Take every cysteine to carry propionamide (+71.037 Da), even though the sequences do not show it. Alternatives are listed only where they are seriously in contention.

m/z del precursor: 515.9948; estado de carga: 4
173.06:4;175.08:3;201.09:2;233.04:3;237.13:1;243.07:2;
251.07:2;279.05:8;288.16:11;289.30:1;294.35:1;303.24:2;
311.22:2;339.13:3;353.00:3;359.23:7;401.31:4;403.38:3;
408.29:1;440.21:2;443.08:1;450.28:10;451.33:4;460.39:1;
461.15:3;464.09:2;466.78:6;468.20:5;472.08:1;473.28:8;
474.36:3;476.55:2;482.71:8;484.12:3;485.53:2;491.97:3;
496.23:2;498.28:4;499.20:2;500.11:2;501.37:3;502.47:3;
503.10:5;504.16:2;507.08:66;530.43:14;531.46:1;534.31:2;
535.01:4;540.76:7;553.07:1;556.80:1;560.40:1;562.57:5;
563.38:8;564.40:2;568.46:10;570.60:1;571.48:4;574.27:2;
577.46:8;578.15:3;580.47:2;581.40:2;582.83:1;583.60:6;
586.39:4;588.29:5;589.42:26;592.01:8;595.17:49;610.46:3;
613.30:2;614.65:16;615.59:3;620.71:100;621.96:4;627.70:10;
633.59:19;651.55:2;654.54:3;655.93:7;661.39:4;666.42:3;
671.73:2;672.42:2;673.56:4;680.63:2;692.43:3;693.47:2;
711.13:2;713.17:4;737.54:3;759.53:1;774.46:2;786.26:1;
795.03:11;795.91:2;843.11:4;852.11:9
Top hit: YDYGKEEIKESMDNALR (99%)
PTMs: none
Chemical formula: C88H137N23O32S
Calculated monoisotopic mass: 2059.9521 Da
Intensity explained: 26%
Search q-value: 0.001
Neutral mass: 2059.950 Da
Stretches of unproven order: Y3-K9, E10-M12
Fragment ions: {"y1": 175.08, "y2": 288.16, "y3": 359.23, "y4": 473.28, "y5": 588.29, "y8^2": 468.20, "y15^3": 595.17, "y16^3": 633.59, "b2": 279.05, "b13^2": 795.03, "b13^3": 530.43, "b14^2": 852.11, "b14^3": 568.46, "a2": 251.07, "y4+i": 474.36}

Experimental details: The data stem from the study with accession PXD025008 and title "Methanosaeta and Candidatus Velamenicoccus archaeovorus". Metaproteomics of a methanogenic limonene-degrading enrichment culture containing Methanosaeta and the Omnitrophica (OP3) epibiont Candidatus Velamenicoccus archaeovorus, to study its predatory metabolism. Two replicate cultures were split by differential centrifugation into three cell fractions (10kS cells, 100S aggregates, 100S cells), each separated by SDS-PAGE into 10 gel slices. The proteins had been digested by trypsin. The fragmentation method was CID, and the measurements were made on LTQ Orbitrap Velos. Fragments were measured at unit resolution, so match them within 0.5 m/z.